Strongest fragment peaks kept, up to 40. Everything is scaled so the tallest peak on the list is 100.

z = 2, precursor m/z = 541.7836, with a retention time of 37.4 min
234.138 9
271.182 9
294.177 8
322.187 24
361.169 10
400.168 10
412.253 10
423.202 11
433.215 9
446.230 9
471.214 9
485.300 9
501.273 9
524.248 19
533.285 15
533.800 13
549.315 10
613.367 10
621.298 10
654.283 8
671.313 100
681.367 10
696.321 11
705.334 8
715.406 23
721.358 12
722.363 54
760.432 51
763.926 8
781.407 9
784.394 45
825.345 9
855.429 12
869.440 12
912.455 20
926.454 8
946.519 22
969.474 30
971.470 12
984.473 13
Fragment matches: y2 = 322.19, y4 = 524.25, y5 = 671.31, y6 = 784.39, y7 = 855.43, y8 = 912.46, y9 = 969.47, b5 = 412.25, y5-NH3 = 654.28
First choice: LGGAIFSDFR - high, 99%
Mass error: -2.8 ppm
Intensity explained: 39%
Bond coverage: 7 of 9
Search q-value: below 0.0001
Neutral mass: 1081.553 Da

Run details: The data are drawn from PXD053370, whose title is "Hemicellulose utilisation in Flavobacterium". The sample was prepared from Flavobacterium sp. F52. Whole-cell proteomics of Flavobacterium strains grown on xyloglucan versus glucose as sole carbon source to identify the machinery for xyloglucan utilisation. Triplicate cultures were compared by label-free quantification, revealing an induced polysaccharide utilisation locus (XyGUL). The protein sample was treated with trypsin for digestion. The instrument in this experiment was Orbitrap Fusion.